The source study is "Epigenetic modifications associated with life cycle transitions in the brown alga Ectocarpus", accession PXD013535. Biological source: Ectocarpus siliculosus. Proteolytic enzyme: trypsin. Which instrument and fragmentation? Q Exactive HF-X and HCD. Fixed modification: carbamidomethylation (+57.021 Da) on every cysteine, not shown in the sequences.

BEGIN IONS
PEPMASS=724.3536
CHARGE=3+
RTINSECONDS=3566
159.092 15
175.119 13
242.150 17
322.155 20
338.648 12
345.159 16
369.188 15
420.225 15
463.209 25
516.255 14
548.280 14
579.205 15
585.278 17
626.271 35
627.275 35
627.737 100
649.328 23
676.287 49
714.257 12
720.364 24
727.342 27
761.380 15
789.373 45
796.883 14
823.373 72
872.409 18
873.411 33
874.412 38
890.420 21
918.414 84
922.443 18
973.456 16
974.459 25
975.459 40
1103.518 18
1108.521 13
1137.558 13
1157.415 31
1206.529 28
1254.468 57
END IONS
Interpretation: WYKTPDDKPLNAFGFDEK (prob. 0.60)
Ion assignments: 1137.558: y10 | 796.883: y14++ | 322.155: a2 | 159.092: Imm-W